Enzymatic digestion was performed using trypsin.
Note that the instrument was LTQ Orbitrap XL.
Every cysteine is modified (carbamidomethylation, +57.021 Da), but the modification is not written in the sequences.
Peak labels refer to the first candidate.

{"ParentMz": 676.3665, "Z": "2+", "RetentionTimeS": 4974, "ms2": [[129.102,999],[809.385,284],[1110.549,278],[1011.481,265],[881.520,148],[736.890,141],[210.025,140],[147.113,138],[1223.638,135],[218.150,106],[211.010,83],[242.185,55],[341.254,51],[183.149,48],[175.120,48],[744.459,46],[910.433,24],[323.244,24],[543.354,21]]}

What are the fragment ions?
147.113 is y1 +K | 218.150 is y2 +A | 809.385 is y7 | 910.433 is y8 +T | 1011.481 is y9 +T | 1110.549 is y10 +V | 1223.638 is y11 +L | 242.185 is b2 +KL | 341.254 is b3 +V | 543.354 is b5 +TT | 129.102 is y1-H2O | 323.244 is b3-H2O

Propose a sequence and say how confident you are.
KLVTTPAYMEAK
Confidence: 0.99
Not ruled out: none

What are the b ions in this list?
b2, b3 and b5.

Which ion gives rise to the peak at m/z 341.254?
You are looking at b3 at m/z 341.254, which corresponds to the first 3 residues (KLV), charge 1+.

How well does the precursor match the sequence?
Theory gives m/z 676.3681; the error is then -2.4 ppm.